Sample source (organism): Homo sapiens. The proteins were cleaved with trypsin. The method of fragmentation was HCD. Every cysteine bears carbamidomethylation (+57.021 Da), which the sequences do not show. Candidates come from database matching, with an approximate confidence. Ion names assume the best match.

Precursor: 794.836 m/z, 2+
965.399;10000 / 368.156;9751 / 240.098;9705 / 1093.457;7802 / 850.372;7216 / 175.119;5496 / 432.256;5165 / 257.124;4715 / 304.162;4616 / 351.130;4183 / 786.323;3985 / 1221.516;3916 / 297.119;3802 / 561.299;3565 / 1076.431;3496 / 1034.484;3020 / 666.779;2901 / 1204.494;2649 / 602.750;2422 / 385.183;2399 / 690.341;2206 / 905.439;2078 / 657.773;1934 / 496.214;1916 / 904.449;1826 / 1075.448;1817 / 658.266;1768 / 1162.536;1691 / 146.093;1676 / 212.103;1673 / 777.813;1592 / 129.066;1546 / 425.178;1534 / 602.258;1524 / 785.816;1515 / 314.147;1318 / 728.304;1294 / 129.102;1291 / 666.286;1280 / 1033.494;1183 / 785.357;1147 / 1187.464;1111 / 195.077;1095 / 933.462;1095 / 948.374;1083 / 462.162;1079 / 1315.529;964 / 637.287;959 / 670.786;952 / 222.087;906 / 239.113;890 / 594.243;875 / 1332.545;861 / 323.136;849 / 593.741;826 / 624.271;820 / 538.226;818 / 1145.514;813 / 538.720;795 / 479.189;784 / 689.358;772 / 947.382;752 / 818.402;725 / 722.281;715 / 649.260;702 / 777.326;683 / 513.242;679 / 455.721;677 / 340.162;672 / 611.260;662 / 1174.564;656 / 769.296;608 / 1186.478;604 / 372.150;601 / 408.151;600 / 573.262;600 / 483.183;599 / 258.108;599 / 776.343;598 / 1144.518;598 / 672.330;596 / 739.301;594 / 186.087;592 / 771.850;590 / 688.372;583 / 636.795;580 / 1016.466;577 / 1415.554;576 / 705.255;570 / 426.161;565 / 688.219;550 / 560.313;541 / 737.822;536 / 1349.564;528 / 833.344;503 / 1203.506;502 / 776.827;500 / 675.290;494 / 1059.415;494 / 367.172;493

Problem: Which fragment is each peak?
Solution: 175.119 -> y(1) +R, 304.162 -> y(2) +E, 432.256 -> y(3) +K, 561.299 -> y(4) +E, 690.341 -> y(5) +E, 850.372 -> y(6) +C, 965.399 -> y(7) +D, 1093.457 -> y(8) +Q, 1221.516 -> y(9) +Q, 611.260 -> y(9)^2+, 1349.564 -> y(10) +Q, 675.290 -> y(10)^2+, 240.098 -> b(2) +[Gln->pyro-Glu]-QQ, 368.156 -> b(3) +Q, 496.214 -> b(4) +Q, 624.271 -> b(5) +Q, 739.301 -> b(6) +D, 672.330 -> y(5)-H2O, 833.344 -> y(6)-NH3, 947.382 -> y(7)-H2O, 948.374 -> y(7)-NH3, 1075.448 -> y(8)-H2O, 1076.431 -> y(8)-NH3, 538.226 -> y(8)-H2O^2+, 538.720 -> y(8)-NH3^2+, 1203.506 -> y(9)-H2O, 1204.494 -> y(9)-NH3, 602.258 -> y(9)-H2O^2+, 602.750 -> y(9)-NH3^2+, 1332.545 -> y(10)-NH3, 666.286 -> y(10)-H2O^2+, 666.779 -> y(10)-NH3^2+, 222.087 -> b(2)-H2O, 351.130 -> b(3)-NH3, 479.189 -> b(4)-NH3, 722.281 -> b(6)-NH3, 212.103 -> a(2), 340.162 -> a(3), 786.323 -> precursor-NH3^2+, 257.124 -> int QQ, 372.150 -> int QQD, 385.183 -> int QQQ, 513.242 -> int QQQQ

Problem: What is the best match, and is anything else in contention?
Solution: [Gln->pyro-Glu]-QQQQQDCEEKER - 0.99